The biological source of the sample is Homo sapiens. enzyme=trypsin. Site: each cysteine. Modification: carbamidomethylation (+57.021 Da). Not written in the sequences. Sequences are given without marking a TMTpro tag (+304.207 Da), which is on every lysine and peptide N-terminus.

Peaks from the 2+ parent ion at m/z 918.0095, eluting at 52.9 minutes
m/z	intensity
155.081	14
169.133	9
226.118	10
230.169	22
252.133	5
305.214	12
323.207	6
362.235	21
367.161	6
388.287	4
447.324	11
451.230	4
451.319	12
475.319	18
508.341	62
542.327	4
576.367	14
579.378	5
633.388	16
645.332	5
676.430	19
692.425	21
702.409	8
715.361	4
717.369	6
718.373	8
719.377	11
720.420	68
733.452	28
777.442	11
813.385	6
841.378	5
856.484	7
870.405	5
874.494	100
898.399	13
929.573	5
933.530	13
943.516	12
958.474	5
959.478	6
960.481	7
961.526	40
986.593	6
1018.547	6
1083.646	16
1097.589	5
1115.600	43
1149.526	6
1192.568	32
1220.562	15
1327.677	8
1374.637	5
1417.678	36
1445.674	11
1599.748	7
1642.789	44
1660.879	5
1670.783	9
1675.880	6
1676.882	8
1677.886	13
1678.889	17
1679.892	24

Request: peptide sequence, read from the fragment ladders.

The precursor's neutral mass is 1834.004 Da, given m/z 918.0095 and charge 2+.

Beginning at water plus a proton (19.018), read the y ions from the C-terminus:
y1 451.319: +432.301 = K(+304.21)
y2 508.341: +57.022 = G
y? 777.442: +269.101 = a gap that this step does not resolve
y? 1018.547: +241.105 = a gap that this step does not resolve
Whole peptide (MH+) minus the last y ion: 816.46 = a gap that this step does not resolve

b fragments, read from the N-terminus, starting with one proton (1.007):
b1 362.235: +361.228 = G with the terminal +304.21
b2 475.319: +113.084 = L/I
b3 576.367: +101.048 = T
b4 633.388: +57.021 = G
b5 720.420: +87.032 = S
b7 874.494: +154.074 = maybe G + P; order not shown
b8 961.526: +87.032 = S
b10 1115.600: +154.074 = maybe G + P; order not shown
b12 1327.677: +212.077 = maybe D + P; order not shown
Interval from the last b ion to the full peptide (MH+ less H2O): 489.32 = maybe G + K(+304.21); order not shown

b 720.420 plus y 1018.547 differs from the neutral mass plus two protons by 97.05 = P
b 874.494 plus y 1018.547 differs from the neutral mass plus two protons by 57.02 = G
b 961.526 plus y 777.442 differs from the neutral mass plus two protons by 97.05 = P
b 1115.600 plus y 777.442 differs from the neutral mass plus two protons by 57.02 = G

Combined: GLTGSPGSPG<212.077>GK. These steps give only the mass of each gap. Each L may be isoleucine.

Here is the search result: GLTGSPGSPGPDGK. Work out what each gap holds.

212.077: PD, 212.080 by calculation
Total: 1834.008 Da calculated, 1834.004 Da from the precursor.

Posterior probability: 0.99
Fragment matches: int(PG) (155.081) | int(PGP) (252.133) | intact tag (305.214) | b1 (362.235) | int(PGPD) (367.161) | a2 (447.324) | y1 (451.319) | b2 (475.319) | y2 (508.341) | b3 (576.367) | b4 (633.388) | a5 (692.425) | b5-H2O (702.409) | b5 (720.420) | y5 (777.442) | b7-H2O (856.484) | b7 (874.494) | a8 (933.530) | b8-H2O (943.516) | b8 (961.526) | y8 (1018.547) | b10-H2O (1097.589) | b10 (1115.600) | b12 (1327.677)